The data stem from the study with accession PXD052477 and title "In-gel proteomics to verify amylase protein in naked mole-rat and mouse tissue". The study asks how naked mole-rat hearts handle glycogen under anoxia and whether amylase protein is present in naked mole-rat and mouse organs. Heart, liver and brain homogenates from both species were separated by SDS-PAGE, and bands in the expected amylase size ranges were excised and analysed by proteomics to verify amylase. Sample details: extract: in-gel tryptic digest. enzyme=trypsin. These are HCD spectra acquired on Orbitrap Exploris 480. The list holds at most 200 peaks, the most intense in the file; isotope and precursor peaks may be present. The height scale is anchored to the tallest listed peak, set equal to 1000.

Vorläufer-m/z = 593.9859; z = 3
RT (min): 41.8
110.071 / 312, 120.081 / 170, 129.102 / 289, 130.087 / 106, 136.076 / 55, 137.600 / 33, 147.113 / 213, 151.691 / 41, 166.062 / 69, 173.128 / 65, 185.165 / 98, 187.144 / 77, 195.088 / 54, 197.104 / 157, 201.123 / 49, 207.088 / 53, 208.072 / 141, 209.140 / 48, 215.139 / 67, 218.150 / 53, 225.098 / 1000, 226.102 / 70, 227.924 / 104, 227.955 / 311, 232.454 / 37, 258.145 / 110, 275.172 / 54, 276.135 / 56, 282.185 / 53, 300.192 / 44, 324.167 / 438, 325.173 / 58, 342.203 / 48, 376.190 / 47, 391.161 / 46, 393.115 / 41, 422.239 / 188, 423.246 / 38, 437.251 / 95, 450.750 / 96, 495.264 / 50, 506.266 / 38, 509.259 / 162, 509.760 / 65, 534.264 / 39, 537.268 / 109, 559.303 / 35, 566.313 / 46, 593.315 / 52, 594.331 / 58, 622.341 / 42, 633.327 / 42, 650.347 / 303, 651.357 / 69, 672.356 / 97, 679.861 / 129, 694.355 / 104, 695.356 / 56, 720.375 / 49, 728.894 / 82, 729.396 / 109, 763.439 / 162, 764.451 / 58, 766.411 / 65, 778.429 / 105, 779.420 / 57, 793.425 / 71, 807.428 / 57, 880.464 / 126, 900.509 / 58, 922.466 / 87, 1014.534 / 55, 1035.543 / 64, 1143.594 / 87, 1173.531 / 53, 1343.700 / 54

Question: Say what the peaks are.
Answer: 147.113 is y(1) +K | 275.172 is y(2) +Q | 422.239 is y(3) +F | 537.268 is y(4) +D | 650.347 is y(5) +L | 763.439 is y(6) +I | 900.509 is y(7) +H | 450.750 is y(7)++ | 1014.534 is y(8) +N | 1143.594 is y(9) +E | 1343.700 is y(11) +SI | 672.356 is y(11)++ | 728.894 is y(12)++ +L | 778.429 is y(13)++ +V | 225.098 is b(2) +SH | 324.167 is b(3) +V | 437.251 is b(4) +L | 766.411 is b(7) +SIE | 880.464 is b(8) +N | 509.259 is b(9)++ +H | 622.341 is b(11)++ +IL | 679.861 is b(12)++ +D | 129.102 is y(1)-H2O | 130.087 is y(1)-NH3 | 258.145 is y(2)-NH3 | 633.327 is y(5)-NH3 | 720.375 is y(12)-NH3++ | 207.088 is b(2)-H2O | 506.266 is b(5)-H2O | 197.104 is a(2) | 173.128 is internal LS-CO | 201.123 is internal LS | 276.135 is internal FQ | 300.192 is internal VLS | 342.203 is internal ILD | 376.190 is internal LDF | 391.161 is internal DFQ | 110.071 is imm(H) | 120.081 is imm(F) | 226.102 is b(2) M+1 | 325.173 is b(3) M+1 | 423.246 is y(3) M+1 | 509.760 is b(9)++ M+1 | 651.357 is y(5) M+1 | 729.396 is y(12)++ M+1

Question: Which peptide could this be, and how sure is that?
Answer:
1) SHVLSIENHILDFQK: 99%

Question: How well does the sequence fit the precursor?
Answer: The error is +2.4 ppm, given a calculated m/z of 593.9845.